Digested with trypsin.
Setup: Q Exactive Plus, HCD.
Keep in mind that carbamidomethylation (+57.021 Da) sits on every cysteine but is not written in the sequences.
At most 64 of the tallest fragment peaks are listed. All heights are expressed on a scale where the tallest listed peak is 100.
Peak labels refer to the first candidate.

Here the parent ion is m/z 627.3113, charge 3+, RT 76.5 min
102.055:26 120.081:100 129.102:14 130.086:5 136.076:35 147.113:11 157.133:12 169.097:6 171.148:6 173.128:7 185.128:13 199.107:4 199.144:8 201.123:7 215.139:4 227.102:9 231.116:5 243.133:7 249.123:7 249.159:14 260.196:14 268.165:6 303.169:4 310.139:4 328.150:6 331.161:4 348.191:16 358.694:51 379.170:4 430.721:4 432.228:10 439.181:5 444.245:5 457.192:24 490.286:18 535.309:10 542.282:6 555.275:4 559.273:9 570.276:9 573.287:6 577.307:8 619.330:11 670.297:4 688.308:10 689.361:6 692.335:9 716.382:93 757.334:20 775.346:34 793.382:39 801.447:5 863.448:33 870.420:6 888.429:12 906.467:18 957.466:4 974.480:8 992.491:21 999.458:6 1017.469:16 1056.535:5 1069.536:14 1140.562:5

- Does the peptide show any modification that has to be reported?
  No modifications to list.

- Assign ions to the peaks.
  immonium E = 102.055, immonium F = 120.081, y1-H2O = 129.102, y1-NH3 = 130.086, y1 = 147.113, internal-SI-CO = 173.128, internal-PE-CO = 199.107, internal-SI = 201.123, internal-IE-CO = 215.139, internal-PE = 227.102, internal-IE = 243.133, y2 = 260.196, a3 = 303.169, internal-PET-H2O = 310.139, internal-PET = 328.150, b3 = 331.161, y6++ = 358.694, b7-H2O++ = 379.170, y7++ = 432.228, b4 = 444.245, internal-PETE = 457.192, y4 = 490.286, b5 = 559.273, internal-PETEI = 570.276, y5 = 619.330, b6-H2O = 670.297, b6 = 688.308, y6 = 716.382, b7-H2O = 757.334, b7 = 775.346, y7 = 863.448, b8-H2O = 870.420, b8 = 888.429, y8-H2O = 974.480, y8 = 992.491, b9-H2O = 999.458, b9 = 1017.469

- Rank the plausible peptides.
  SDKLDESIEFPETEIK
Assignment confidence: very high, 99%

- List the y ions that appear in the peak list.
  y1, y2, y4, y5, y6, y7 and y8.

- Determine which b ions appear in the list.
  b3, b4, b5, b6, b7, b8 and b9.

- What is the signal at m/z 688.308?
  The identity of the m/z 688.308 peak is b6: the first 6 residues (SDKLDE), charge 1+.